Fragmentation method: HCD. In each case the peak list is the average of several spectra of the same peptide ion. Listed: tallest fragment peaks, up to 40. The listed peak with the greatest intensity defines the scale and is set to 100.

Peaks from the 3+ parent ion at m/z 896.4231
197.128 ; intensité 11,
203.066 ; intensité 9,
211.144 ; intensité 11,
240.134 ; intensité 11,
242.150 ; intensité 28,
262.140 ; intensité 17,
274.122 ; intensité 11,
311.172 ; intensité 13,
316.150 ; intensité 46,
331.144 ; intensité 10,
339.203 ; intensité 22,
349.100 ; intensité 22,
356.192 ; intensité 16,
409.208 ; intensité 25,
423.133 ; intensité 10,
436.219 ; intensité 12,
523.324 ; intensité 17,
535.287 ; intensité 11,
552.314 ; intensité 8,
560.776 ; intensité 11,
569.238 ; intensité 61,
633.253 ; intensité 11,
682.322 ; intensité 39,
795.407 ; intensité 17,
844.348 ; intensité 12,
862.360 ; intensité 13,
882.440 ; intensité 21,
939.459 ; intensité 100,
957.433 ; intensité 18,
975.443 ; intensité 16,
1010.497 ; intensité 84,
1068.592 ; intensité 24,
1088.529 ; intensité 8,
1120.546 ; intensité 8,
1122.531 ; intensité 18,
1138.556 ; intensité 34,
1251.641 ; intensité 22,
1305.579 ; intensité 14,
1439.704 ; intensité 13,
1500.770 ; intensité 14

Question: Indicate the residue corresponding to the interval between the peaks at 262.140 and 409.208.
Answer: The observed gap, 147.068, agrees with the residue mass of phenylalanine (F), 147.068.

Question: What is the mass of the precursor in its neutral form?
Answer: 2686.247 Da, calculated as (m/z − 1.00728) × 3.

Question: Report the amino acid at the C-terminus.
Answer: Lysine [K].

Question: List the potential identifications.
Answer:
1) SDLMGEQTILC[Carbamidomethyl]GMLQAGSLLC[Carbamidomethyl]FDK, probability 0.99

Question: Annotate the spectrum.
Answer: 262.140 -> y2+, 409.208 -> y3+, 569.238 -> y4+, 682.322 -> y5+, 795.407 -> y6+, 882.440 -> y7+, 939.459 -> y8+, 1010.497 -> y9+, 1138.556 -> y10+, 1251.641 -> y11+, 1439.704 -> y13+, 203.066 -> b2+, 316.150 -> b3+, 633.253 -> b6+, 862.360 -> b8+, 975.443 -> b9+, 1088.529 -> b10+, 1305.579 -> b12+, 1120.546 -> y10-H2O+, 560.776 -> y10-H2O++, 844.348 -> b8-H2O+, 957.433 -> b9-H2O+, 242.150 -> int. LQ, 274.122 -> int. LC[Carbamidomethyl], 331.144 -> int. LC[Carbamidomethyl]G, 349.100 -> int. C[Carbamidomethyl]GM, 423.133 -> int. C[Carbamidomethyl]FD

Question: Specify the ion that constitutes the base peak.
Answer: m/z: 939.459 | Ion: y8+ | Description: the last 8 residues (GSLLCFDK), charge 1+

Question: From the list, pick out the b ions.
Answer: b2, b3, b6, b8, b9, b10 and b12.